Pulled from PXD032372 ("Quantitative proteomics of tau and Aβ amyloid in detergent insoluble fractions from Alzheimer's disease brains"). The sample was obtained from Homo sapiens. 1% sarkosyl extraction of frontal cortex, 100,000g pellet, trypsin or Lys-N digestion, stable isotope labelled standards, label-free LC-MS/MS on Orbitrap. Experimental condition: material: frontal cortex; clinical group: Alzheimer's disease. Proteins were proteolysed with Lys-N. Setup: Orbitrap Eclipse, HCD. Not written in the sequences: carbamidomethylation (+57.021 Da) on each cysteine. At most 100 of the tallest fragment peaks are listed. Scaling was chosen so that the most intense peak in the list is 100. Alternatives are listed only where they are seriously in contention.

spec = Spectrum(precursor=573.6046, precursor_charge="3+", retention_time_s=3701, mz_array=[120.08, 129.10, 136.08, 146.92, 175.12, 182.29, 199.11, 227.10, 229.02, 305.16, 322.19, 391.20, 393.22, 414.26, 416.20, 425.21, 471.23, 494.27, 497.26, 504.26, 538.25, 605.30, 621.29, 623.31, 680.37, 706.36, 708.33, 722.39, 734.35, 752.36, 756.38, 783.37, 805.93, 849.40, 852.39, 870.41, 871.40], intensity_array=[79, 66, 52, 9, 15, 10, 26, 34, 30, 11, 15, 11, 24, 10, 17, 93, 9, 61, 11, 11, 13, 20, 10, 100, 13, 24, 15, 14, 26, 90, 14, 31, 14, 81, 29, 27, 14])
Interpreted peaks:
y1: 175.12
y2: 322.19
y3: 393.22
y4: 494.27
y5: 623.31
y6: 752.36
y7: 849.40
y7 2+: 425.21
b3: 391.20
b7: 783.37
b8: 870.41
y2-NH3: 305.16
y5-H2O: 605.30
y6-H2O: 734.35
y7-H2O 2+: 416.20
b2-NH3: 227.10
b5-H2O: 621.29
b6-H2O: 708.33
b8-H2O: 852.39
F immonium: 120.08
Potential peptides:
  KDFFTSGSPEETAFR (secure)
Chemical formula: C77H111N19O26; Monoisotopic mass: 1717.7948 Da; Matched intensity: 70%; Protein match: Dynamin-like GTPase OPA1, mitochondrial (OPA1, O60313); Residues the ladder does not order: K1-F3, F4-G7